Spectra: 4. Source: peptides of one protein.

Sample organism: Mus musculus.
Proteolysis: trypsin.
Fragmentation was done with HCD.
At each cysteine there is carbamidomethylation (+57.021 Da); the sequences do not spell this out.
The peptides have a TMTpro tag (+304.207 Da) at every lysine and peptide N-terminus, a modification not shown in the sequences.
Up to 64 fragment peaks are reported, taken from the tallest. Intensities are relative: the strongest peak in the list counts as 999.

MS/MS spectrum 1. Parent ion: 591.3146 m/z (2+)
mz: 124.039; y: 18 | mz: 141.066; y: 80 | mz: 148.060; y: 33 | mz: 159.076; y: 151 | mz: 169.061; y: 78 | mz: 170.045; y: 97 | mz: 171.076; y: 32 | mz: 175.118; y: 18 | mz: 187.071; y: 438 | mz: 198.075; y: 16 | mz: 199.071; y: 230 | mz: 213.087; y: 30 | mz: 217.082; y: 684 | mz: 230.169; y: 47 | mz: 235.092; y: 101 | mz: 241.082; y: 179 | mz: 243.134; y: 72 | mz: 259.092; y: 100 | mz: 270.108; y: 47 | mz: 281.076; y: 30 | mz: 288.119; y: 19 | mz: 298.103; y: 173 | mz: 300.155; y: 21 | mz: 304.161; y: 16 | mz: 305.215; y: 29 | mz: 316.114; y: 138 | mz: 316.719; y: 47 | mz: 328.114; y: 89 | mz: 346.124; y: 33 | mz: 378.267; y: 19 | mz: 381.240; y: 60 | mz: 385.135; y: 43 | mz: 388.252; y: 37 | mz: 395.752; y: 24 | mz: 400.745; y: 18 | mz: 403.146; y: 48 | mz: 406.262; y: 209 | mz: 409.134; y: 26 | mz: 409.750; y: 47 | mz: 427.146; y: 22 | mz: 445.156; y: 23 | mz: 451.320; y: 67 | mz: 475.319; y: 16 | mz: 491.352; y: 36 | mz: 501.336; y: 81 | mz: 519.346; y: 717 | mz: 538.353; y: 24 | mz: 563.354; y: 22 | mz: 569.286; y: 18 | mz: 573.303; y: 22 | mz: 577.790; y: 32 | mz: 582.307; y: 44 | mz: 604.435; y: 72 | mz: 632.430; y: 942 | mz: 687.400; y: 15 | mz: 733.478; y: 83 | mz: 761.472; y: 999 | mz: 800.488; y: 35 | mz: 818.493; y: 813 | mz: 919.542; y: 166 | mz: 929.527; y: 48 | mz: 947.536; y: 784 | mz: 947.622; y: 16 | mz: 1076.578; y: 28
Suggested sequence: TLLEGEES [0.99]
Interpreted peaks:
| m/z | ion |
|---|---|
| 159.076 | int(EG-CO) |
| 169.061 | int(EG-H2O) |
| 187.071 | int(EG) |
| 217.082 | y2-H2O |
| 235.092 | y2 |
| 241.082 | int(EE-H2O) |
| 243.134 | int(LE) |
| 259.092 | int(EE) |
| 298.103 | int(EGE-H2O) |
| 300.155 | int(LEG) |
| 305.215 | intact tag |
| 316.114 | int(EGE) |
| 346.124 | y3-H2O |
| 378.267 | a1 |
| 403.146 | y4-H2O |
| 406.262 | b1 |
| 445.156 | int(EGEE) |
| 491.352 | a2 |
| 501.336 | b2-H2O |
| 519.346 | b2 |
| 582.307 | p-H2O^2 |
| 604.435 | a3 |
| 632.430 | b3 |
| 733.478 | a4 |
| 761.472 | b4 |
| 800.488 | b5-H2O |
| 818.493 | b5 |
| 919.542 | a6 |
| 929.527 | b6-H2O |
| 947.536 | b6 |
| 1076.578 | b7 |

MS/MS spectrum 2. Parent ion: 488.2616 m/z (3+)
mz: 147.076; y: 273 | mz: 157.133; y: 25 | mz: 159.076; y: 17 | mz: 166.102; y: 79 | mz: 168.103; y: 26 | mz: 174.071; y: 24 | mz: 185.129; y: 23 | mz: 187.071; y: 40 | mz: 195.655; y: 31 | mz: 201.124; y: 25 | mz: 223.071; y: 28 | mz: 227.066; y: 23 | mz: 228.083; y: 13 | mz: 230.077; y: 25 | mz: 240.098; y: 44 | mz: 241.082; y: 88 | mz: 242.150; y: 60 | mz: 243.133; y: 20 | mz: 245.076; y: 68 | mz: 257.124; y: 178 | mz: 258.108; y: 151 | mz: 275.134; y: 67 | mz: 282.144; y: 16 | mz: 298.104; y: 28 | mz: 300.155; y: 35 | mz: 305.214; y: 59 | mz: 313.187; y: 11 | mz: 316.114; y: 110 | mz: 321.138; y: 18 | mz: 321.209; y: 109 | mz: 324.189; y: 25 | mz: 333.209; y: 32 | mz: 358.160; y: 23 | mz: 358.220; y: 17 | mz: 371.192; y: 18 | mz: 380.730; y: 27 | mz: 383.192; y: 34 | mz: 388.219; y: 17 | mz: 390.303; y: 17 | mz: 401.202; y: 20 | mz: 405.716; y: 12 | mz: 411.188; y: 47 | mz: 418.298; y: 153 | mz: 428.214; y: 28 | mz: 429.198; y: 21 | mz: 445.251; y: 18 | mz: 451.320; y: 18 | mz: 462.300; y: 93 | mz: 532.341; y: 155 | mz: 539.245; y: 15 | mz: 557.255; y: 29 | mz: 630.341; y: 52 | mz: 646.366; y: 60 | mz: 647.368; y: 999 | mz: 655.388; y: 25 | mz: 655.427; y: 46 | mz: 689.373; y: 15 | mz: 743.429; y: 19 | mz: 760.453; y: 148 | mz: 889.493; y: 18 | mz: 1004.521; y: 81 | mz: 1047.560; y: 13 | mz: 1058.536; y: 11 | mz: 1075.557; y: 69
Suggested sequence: LNDLEDALQQ [0.99]
Interpreted peaks:
| m/z | ion |
|---|---|
| 147.076 | y1 |
| 157.133 | int(AL-CO) |
| 159.076 | int(DA-CO) |
| 185.129 | int(AL) |
| 187.071 | int(DA) |
| 227.066 | int(ED-H2O) |
| 230.077 | int(ND) |
| 242.150 | int(LQ) |
| 243.133 | int(LE) |
| 245.076 | int(ED) |
| 257.124 | y2-H2O |
| 258.108 | y2-NH3 |
| 275.134 | y2 |
| 298.104 | int(EDA-H2O) |
| 300.155 | int(DAL) |
| 305.214 | intact tag |
| 313.187 | int(ALQ) |
| 316.114 | int(EDA) |
| 358.160 | int(DLE) |
| 371.192 | y3-NH3 |
| 388.219 | y3 |
| 390.303 | a1 |
| 418.298 | b1 |
| 428.214 | int(DALQ) |
| 429.198 | int(LEDA) |
| 532.341 | b2 |
| 557.255 | y5-NH3 |
| 630.341 | b3-NH3 |
| 647.368 | b3 |
| 743.429 | b4-NH3 |
| 760.453 | b4 |
| 889.493 | b5 |
| 1004.521 | b6 |
| 1047.560 | a7 |
| 1058.536 | b7-NH3 |
| 1075.557 | b7 |

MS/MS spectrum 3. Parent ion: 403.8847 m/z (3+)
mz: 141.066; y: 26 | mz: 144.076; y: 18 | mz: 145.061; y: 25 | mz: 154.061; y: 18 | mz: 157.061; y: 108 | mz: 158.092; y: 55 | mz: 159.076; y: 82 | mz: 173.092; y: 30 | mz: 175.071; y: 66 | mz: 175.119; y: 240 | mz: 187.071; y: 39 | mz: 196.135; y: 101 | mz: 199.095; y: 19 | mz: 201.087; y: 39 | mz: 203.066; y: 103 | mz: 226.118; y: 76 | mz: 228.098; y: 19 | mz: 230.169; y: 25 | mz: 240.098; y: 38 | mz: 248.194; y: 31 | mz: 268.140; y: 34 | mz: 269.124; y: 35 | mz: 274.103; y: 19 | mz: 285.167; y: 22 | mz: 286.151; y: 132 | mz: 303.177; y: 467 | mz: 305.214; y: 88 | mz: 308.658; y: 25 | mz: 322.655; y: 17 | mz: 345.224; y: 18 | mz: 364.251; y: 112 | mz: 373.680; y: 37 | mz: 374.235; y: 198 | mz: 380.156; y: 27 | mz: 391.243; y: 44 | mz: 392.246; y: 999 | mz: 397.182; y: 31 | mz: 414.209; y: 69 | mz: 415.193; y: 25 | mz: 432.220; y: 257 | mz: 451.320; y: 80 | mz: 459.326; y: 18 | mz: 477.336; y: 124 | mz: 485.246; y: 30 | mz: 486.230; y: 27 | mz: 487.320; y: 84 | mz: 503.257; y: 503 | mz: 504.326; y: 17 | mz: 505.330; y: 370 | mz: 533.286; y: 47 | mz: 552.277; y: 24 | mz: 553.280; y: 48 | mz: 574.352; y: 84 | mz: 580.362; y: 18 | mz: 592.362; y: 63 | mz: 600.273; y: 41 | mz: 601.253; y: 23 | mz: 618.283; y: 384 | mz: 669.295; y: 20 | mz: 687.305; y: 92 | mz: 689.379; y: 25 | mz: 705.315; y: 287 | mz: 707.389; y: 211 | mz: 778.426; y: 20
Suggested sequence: SISDAEQR [0.99]
Interpreted peaks:
| m/z | ion |
|---|---|
| 158.092 | y1-NH3 |
| 159.076 | int(DA-CO) |
| 173.092 | int(AE-CO) |
| 175.071 | int(SD-CO) |
| 175.119 | y1 |
| 187.071 | int(DA) |
| 201.087 | int(AE) |
| 203.066 | int(SD) |
| 274.103 | int(SDA) |
| 285.167 | y2-H2O |
| 286.151 | y2-NH3 |
| 303.177 | y2 |
| 305.214 | intact tag |
| 364.251 | a1 |
| 392.246 | b1 |
| 414.209 | y3-H2O |
| 415.193 | y3-NH3 |
| 432.220 | y3 |
| 477.336 | a2 |
| 485.246 | y4-H2O |
| 486.230 | y4-NH3 |
| 487.320 | b2-H2O |
| 503.257 | y4 |
| 505.330 | b2 |
| 574.352 | b3-H2O |
| 592.362 | b3 |
| 600.273 | y5-H2O |
| 601.253 | y5-NH3 |
| 618.283 | y5 |
| 687.305 | y6-H2O |
| 689.379 | b4-H2O |
| 705.315 | y6 |
| 707.389 | b4 |
| 778.426 | b5 |

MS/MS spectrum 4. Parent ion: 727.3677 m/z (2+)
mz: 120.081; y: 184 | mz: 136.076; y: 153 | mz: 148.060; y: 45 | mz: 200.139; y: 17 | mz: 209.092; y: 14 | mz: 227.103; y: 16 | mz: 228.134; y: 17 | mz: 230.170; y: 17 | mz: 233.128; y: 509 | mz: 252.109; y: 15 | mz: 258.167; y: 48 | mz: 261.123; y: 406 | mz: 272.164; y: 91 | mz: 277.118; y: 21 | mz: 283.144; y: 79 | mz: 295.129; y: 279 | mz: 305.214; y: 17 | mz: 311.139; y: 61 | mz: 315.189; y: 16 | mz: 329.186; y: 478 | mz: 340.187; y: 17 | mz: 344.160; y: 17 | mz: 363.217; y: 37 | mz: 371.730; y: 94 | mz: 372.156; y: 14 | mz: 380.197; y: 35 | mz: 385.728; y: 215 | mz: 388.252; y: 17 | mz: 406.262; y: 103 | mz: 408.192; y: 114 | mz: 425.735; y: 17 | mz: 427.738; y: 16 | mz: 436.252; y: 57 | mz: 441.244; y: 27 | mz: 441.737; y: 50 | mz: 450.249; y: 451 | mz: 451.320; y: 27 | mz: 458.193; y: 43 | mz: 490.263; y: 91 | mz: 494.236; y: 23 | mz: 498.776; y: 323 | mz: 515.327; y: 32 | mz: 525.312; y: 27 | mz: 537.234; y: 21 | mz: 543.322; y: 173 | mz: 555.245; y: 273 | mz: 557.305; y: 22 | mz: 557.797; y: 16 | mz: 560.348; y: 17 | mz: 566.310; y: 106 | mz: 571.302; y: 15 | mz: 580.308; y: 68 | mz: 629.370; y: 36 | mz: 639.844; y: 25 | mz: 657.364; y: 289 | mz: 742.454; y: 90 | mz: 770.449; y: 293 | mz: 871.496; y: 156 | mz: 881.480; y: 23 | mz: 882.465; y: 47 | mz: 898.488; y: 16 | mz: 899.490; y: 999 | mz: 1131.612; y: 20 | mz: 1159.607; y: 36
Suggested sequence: THNLEPYFE [0.99]
Interpreted peaks:
| m/z | ion |
|---|---|
| 120.081 | imm F |
| 136.076 | imm Y |
| 148.060 | y1 |
| 200.139 | int(NL-CO) |
| 209.092 | int(EP-H2O) |
| 227.103 | int(EP) |
| 228.134 | int(NL) |
| 233.128 | int(PY-CO) |
| 252.109 | int(HN) |
| 261.123 | int(PY) |
| 277.118 | y2-H2O |
| 283.144 | int(YF-CO) |
| 295.129 | y2 |
| 305.214 | intact tag |
| 311.139 | int(YF) |
| 340.187 | int(LEP) |
| 385.728 | b4^2 |
| 406.262 | b1 |
| 408.192 | int(PYF) |
| 441.244 | b5-H2O^2 |
| 441.737 | b5-NH3^2 |
| 450.249 | b5^2 |
| 458.193 | y3 |
| 490.263 | b6-NH3^2 |
| 494.236 | int(HNLE) |
| 498.776 | b6^2 |
| 515.327 | a2 |
| 525.312 | b2-H2O |
| 537.234 | y4-H2O |
| 543.322 | b2 |
| 555.245 | y4 |
| 571.302 | b7-H2O^2 |
| 580.308 | b7^2 |
| 629.370 | a3 |
| 657.364 | b3 |
| 742.454 | a4 |
| 770.449 | b4 |
| 871.496 | a5 |
| 881.480 | b5-H2O |
| 882.465 | b5-NH3 |
| 899.490 | b5 |
| 1131.612 | a7 |
| 1159.607 | b7 |

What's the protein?
Keratin, type II cytoskeletal 1 (KRT1, P04264, Homo sapiens).

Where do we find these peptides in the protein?
THNLEPYFE (224-232), SISDAEQR (425-432), LNDLEDALQQ (444-453), TLLEGEES (484-491).

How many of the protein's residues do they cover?
35 of 644 residues (5%).